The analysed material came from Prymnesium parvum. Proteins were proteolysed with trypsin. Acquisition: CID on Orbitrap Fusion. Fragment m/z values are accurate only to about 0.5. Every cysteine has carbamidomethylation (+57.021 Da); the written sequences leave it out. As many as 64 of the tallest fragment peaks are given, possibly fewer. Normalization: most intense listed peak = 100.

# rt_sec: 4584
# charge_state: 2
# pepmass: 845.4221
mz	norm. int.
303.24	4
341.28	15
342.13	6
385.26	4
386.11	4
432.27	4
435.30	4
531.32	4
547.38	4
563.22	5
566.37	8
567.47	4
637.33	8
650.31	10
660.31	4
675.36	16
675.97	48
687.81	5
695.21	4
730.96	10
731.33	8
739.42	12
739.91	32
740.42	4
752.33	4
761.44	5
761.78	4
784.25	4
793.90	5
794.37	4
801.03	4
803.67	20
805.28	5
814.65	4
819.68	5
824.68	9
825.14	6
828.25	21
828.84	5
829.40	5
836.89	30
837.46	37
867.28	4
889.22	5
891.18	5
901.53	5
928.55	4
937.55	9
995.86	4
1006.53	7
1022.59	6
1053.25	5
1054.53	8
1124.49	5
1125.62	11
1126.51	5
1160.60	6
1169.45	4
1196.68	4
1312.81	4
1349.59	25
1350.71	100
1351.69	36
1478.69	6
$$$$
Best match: IVQPGAAYETLDEAGR 99%
Calculated monoisotopic mass: 1688.8370 Da | Error: -4.3 ppm | Intensity explained: 23% | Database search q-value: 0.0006 | From protein: Uncharacterized protein (AB1Y20_002718, A0AB34JA53) | Residues: 385-400
Peak labels:
303.24,y3
432.27,y4
547.38,y5
660.31,y6
761.44,y7
1124.49,y10
1349.59,y13
675.36,y13++
739.42,y14++
341.28,b3
566.37,b6
637.33,b7
1125.62,b11-H2O
901.53,a9
836.89,prec-H2O++